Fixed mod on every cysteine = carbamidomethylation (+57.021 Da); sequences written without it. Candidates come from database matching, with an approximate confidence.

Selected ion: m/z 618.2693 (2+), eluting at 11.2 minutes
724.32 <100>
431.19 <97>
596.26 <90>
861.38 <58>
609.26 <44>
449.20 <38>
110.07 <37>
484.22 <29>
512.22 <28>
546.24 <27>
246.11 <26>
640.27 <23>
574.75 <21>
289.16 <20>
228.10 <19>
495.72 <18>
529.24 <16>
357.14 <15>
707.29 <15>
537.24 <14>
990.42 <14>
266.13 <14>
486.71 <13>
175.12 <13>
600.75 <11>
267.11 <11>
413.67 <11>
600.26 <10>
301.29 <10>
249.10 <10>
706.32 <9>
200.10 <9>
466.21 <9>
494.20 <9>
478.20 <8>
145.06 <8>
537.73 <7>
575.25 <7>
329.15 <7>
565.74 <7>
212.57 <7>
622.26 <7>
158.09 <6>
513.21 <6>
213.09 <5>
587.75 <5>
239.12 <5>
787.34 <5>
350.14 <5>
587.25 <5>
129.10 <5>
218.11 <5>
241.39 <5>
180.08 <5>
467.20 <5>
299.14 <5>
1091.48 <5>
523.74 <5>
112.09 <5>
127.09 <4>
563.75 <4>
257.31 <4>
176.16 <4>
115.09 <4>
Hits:
#1 SGTEHQFCGGR: 99%
PTMs: only the fixed ones; Formula: C49H74N18O18S; Theoretical neutral mass: 1234.5149 Da; Precursor mass error: +7.4 ppm; Explained intensity: 82%; Bond coverage: 9 of 10; Precursor neutral mass: 1234.524 Da; Residues whose order the peaks leave open: none
Ion assignments: 110.07 = imm. H; 112.09 = imm. R-NH3; 145.06 = b2; 158.09 = y1-NH3; 175.12 = y1; 218.11 = a3; 228.10 = b3-H2O; 239.12 = int. EH-CO; 246.11 = b3; 249.10 = int. EH-H2O; 266.13 = int. HQ; 267.11 = int. EH; 289.16 = y3; 357.14 = b4-H2O; 431.19 = y7++; 449.20 = y4; 484.22 = a5; 486.71 = y8-H2O++; 494.20 = b5-H2O; 495.72 = y8++; 512.22 = b5; 537.24 = y9-H2O++; 537.73 = y9-NH3++; 546.24 = y9++; 565.74 = y10-H2O++; 574.75 = y10++; 596.26 = y5; 609.26 = p-H2O++; 622.26 = b6-H2O; 640.27 = b6; 707.29 = y6-NH3; 724.32 = y6; 787.34 = b7; 861.38 = y7; 990.42 = y8; 1091.48 = y9

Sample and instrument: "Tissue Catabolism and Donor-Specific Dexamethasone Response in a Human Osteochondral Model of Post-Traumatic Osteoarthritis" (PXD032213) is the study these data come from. The sample comes from Homo sapiens. Sample conditions: material: explant culture medium; clinical group: normal (Collins grade 0-1); treatment: no treatment; time: pooled medium days 3-21; medium: low-glucose phenol red-free DMEM. Digestion: trypsin. Instrument = Q Exactive HF-X; fragmentation = HCD.